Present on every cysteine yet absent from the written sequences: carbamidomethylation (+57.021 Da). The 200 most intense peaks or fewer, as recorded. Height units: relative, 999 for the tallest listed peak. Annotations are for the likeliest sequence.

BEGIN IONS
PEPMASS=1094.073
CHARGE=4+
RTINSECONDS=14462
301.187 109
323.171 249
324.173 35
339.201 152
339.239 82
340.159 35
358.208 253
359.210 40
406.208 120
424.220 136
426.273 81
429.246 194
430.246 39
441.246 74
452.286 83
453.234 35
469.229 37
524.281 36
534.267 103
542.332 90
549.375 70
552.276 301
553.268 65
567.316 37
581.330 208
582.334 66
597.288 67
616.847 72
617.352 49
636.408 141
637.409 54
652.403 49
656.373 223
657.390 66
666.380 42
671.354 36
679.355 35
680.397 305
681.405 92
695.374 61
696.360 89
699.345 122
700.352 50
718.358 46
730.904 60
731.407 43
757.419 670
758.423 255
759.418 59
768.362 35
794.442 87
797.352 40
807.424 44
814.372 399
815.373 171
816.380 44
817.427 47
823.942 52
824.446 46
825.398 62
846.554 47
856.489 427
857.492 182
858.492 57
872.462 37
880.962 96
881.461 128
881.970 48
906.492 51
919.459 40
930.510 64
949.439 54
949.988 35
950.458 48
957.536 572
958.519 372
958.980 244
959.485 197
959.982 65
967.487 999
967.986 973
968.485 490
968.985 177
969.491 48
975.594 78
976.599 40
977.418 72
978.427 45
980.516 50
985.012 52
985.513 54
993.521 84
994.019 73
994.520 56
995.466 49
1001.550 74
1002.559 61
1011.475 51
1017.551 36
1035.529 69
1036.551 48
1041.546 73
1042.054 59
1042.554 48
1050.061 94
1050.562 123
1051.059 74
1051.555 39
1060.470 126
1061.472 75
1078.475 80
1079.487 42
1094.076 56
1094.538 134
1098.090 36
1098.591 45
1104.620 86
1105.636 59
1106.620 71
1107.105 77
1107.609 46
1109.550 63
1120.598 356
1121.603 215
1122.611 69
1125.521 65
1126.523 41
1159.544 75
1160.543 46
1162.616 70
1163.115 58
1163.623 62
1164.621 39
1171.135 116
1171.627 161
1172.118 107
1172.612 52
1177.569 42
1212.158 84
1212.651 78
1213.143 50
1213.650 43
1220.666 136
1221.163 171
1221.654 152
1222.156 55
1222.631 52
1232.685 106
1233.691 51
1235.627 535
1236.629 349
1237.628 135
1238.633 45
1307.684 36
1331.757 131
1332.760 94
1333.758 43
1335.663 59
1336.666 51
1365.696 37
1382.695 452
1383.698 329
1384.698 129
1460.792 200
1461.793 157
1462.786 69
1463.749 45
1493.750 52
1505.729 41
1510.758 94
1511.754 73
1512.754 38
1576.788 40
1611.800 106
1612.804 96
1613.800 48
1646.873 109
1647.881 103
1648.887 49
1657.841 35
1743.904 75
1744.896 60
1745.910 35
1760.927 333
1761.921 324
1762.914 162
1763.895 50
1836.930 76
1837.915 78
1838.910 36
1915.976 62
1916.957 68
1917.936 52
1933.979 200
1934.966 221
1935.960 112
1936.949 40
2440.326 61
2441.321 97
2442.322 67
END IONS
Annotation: 301.19 = y3 +GPK, 358.21 = y4 +G, 429.25 = y5 +A, 542.33 = y6 +L, 656.37 = y7 +N, 757.42 = y8 +T, 856.49 = y9 +V, 957.54 = y10 +T, 1120.60 = y11 +Y, 1235.63 = y12 +D, 1382.70 = y13 +F, 1510.76 = y14 +Q, 1611.80 = y15 +T, 1836.93 = y17 +PQ, 1933.98 = y18 +P, 967.49 = y18^2, 426.27 = b4, 636.41 = b6 +PL, 846.55 = b8 +PL, 975.59 = b9 +E, 1104.62 = b10 +E, 1232.69 = b11 +Q, 616.85 = b11^2, 1331.76 = b12 +V, 666.38 = b12^2, 1460.79 = b13 +E, 730.90 = b13^2, 1646.87 = b14 +W, 823.94 = b14^2, 1760.93 = b15 +N, 880.96 = b15^2, 993.52 = b17^2 +PQ, 1050.06 = b18^2 +L, 1171.14 = b20^2 +LE, 2440.33 = b21 +V, 1220.67 = b21^2, 1915.98 = y18-H2O, 1916.96 = y18-NH3, 958.98 = y18-NH3^2, 1743.90 = b15-NH3, 985.01 = b17-NH3^2, 1041.55 = b18-NH3^2, 1098.09 = b19-NH3^2, 1162.62 = b20-NH3^2, 1212.16 = b21-NH3^2, 1094.08 = prec^4, 323.17 = int. PPQ, 339.20 = int. PQL, 339.24 = int. PLK, 340.16 = int. NPQ, 424.22 = int. PPQT, 452.29 = int. PQLL, 469.23 = int. PLEE, 549.38 = int. PLKPL, 552.28 = int. PPQTQ, 581.33 = int. PQLLE, 597.29 = int. PLEEQ, 680.40 = int. PQLLEV, 696.36 = int. PLEEQV, 699.35 = int. PPQTQF, 324.17 = int. PPQ iso1, 359.21 = y4 iso1, 430.25 = y5 iso1, 582.33 = int. PQLLE iso1, 617.35 = b11^2 iso1, 637.41 = b6 iso1, 681.41 = int. PQLLEV iso1, 700.35 = int. PPQTQF iso1, 731.41 = b13^2 iso1, 758.42 = y8 iso1, 824.45 = b14^2 iso1, 857.49 = y9 iso1, 858.49 = y9 iso2, 881.46 = b15^2 iso1, 881.97 = b15^2 iso2, 959.49 = y18-NH3^2 iso1, 959.98 = y18-NH3^2 iso2, 967.99 = y18^2 iso1, 968.49 = y18^2 iso2, 968.99 = y18^2 iso3, 976.60 = b9 iso1, 985.51 = b17-NH3^2 iso1, 994.02 = b17^2 iso1, 994.52 = b17^2 iso2, 1042.05 = b18-NH3^2 iso1, 1042.55 = b18-NH3^2 iso2, 1050.56 = b18^2 iso1, 1051.06 = b18^2 iso2, 1051.56 = b18^2 iso3, 1098.59 = b19-NH3^2 iso1, 1121.60 = y11 iso1, 1122.61 = y11 iso2, 1163.12 = b20-NH3^2 iso1, 1163.62 = b20-NH3^2 iso2, 1171.63 = b20^2 iso1, 1212.65 = b21-NH3^2 iso1, 1213.14 = b21-NH3^2 iso2, 1213.65 = b21-NH3^2 iso3, 1221.16 = b21^2 iso1, 1221.65 = b21^2 iso2, 1222.16 = b21^2 iso3, 1233.69 = b11 iso1, 1236.63 = y12 iso1, 1237.63 = y12 iso2, 1238.63 = y12 iso3, 1332.76 = b12 iso1, 1333.76 = b12 iso2, 1383.70 = y13 iso1, 1384.70 = y13 iso2, 1461.79 = b13 iso1, 1462.79 = b13 iso2, 1511.75 = y14 iso1, 1512.75 = y14 iso2, 1612.80 = y15 iso1, 1613.80 = y15 iso2, 1647.88 = b14 iso1, 1648.89 = b14 iso2, 1744.90 = b15-NH3 iso1, 1745.91 = b15-NH3 iso2, 1761.92 = b15 iso1, 1762.91 = b15 iso2, 2441.32 = b21 iso1, 2442.32 = b21 iso2
Candidate peptides:
1. SPLKPLPLEEQVEWNPQLLEVPPQTQFDYTVTNLAGGPK - 99%
Modifications: none
Molecular formula: C201H310N48O61
Intensity explained: 77%
From protein: Lysophosphatidic acid phosphatase type 6 (ACP6, Q9NPH0)
Protein positions: 63-101
Protein's organism: Homo sapiens
Neutral mass: 4372.263 Da
Order taken from the database: S1-K4, P5-L6, P7-L8, P16-Q17, L19-E20, P23-Q24, G37-K39

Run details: Sample: Homo sapiens. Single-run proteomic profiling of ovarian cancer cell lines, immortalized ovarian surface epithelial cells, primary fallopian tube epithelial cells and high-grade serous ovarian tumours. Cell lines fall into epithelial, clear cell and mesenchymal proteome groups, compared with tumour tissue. The sample: material: high-grade serous ovarian tumour tissue; clinical group: high-grade serous ovarian cancer. Protease used: trypsin. The method of fragmentation was HCD.